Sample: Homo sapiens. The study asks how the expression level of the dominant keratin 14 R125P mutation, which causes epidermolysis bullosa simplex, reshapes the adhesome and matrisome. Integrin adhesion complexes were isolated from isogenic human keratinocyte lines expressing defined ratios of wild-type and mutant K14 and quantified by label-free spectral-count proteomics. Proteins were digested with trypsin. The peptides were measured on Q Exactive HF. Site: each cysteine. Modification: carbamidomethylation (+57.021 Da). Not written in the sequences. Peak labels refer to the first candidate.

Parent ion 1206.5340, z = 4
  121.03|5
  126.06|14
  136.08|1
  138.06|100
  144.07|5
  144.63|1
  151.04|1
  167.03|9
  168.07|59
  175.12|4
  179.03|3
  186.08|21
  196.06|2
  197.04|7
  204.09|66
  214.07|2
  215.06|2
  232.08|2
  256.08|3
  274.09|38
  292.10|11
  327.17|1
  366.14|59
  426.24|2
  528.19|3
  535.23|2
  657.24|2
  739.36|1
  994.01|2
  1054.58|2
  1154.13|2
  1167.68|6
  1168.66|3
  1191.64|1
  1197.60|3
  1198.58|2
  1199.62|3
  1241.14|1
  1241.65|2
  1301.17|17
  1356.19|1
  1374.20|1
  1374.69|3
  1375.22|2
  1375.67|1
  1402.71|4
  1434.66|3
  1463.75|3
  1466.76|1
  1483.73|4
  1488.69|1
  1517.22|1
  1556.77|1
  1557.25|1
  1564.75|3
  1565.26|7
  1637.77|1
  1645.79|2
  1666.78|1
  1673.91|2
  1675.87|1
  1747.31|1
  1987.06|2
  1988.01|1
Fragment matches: 175.12 y1 | 535.23 y4 | 1054.58 b9 | 1167.68 b10 | 138.06 HexNAc fragment | 144.07 HexNAc fragment | 168.07 HexNAc-2H2O | 186.08 HexNAc-H2O | 204.09 HexNAc | 274.09 NeuAc-H2O | 292.10 NeuAc | 366.14 HexHexNAc | 528.19 Hex2HexNAc | 657.24 HexHexNAcNeuAc | 1199.62 Y0(2+) | 1301.17 Y1(2+) | 1374.20 Y1+Fuc(2+) | 1402.71 Y2(2+) | 1483.73 Y3(2+) | 1564.75 Y4(2+) | 1645.79 Y5(2+) | 1565.26 Y4(2+) iso1
Proposed sequence: KIESINQQLLPLGN[+2424.8671]ISDNMDR - 90%
Elemental formula: C194H324N36O102S; Monoisotopic mass: 4822.0993 Da; Precursor error: +1.6 ppm; Share of listed intensity explained: 80%; Cleavages seen: 4 of 20; Measured neutral mass: 4822.107 Da; Residues the ladder does not order: K1-L9, P11-D17, N18-D20